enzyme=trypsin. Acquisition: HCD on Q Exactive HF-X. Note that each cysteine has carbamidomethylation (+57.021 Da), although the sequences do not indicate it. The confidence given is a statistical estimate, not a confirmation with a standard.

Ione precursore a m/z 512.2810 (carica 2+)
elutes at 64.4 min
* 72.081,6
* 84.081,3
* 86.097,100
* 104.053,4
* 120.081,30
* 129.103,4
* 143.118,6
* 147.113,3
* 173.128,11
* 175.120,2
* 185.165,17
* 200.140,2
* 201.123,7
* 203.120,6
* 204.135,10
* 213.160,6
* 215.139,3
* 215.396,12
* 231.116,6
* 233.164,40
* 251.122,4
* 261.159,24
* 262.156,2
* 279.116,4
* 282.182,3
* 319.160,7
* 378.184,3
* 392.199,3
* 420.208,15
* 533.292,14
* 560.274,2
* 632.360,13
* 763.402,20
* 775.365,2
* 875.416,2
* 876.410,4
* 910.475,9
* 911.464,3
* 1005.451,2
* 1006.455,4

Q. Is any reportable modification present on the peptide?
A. Modifications to report: none.

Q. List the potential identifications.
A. IFMVITDGK (near certain)

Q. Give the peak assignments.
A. 72.081: imm(V), 84.081: imm(K-NH3), 86.097: imm(L/I), 104.053: imm(M), 120.081: imm(F), 129.103: y1-H2O, 147.113: y1, 185.165: internal VI-CO, 203.120: internal MV-CO, 204.135: y2, 213.160: internal VI, 215.139: internal IT, 231.116: internal MV, 233.164: a2, 251.122: internal FM-CO, 261.159: b2, 279.116: internal FM, 319.160: y3, 378.184: internal FMV, 392.199: b3, 420.208: y4, 533.292: y5, 632.360: y6, 763.402: y7, 910.475: y8

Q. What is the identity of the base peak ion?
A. The peak at m/z 86.097 is assigned to imm(L/I), which represents the immonium ion of leucine or isoleucine.

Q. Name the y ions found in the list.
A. y1, y2, y3, y4, y5, y6, y7 and y8.

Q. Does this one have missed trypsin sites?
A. None.